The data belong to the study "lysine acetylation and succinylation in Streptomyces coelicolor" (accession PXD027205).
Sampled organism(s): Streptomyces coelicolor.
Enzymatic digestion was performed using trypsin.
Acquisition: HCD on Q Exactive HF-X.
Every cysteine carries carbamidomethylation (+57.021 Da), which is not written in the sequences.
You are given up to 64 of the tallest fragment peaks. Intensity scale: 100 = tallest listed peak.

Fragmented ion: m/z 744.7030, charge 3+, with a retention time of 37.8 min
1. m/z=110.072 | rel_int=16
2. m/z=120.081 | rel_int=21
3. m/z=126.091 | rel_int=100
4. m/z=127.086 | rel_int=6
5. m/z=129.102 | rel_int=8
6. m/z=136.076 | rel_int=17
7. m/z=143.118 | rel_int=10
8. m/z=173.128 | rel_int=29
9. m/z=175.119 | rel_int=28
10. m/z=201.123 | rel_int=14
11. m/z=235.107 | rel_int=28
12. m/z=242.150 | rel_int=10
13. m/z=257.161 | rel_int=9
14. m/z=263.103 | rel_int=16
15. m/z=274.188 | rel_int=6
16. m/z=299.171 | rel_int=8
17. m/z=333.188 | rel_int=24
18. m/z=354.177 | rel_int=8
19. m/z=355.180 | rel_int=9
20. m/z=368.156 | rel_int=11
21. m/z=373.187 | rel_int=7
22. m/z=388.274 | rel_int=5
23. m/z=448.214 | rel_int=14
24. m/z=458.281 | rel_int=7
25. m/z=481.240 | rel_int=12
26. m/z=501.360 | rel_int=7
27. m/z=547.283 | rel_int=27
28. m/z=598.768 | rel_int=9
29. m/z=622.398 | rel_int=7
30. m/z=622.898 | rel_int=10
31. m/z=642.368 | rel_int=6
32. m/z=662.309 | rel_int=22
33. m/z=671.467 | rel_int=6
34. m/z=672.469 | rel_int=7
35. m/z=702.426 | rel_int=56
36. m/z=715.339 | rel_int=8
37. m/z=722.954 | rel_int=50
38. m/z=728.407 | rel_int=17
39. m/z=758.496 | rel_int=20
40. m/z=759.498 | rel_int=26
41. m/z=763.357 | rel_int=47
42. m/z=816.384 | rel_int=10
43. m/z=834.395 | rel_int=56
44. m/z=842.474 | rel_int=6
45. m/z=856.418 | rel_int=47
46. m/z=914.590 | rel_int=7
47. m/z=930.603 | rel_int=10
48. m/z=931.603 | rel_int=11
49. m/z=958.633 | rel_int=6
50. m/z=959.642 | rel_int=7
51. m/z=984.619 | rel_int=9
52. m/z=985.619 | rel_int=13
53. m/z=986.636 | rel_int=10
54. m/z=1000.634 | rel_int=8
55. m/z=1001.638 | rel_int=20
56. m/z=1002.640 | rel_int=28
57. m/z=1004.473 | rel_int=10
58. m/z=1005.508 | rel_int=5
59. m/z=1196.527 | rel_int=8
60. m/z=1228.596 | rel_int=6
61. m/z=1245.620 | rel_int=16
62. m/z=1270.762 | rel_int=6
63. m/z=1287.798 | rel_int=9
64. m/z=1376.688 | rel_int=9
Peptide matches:
1. DFITEHIPFGAK[Acetyl]ATDVDSAR | very high
PTMs: acetylation on K12
Theoretical neutral mass: 2231.0859 Da
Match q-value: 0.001
Source protein: Acetyltransferase (SCO5503, Q9Z576)
Precursor neutral mass: 2231.087 Da
Annotation: 110.072 H immonium | 120.081 F immonium | 126.091 K(ac)-NH3 immonium | 143.118 K(ac) immonium | 175.119 y(1) | 235.107 a(2) | 263.103 b(2) | 299.171 internal-GAK[Acetyl] | 333.188 y(3) | 368.156 internal-TEH | 373.187 internal-PFGA | 448.214 y(4) | 481.240 internal-ITEH | 547.283 y(5) | 662.309 y(6) | 763.357 y(7) | 816.384 y(8)-H2O | 834.395 y(8) | 856.418 b(7) | 1228.596 b(11) | 1376.688 y(13)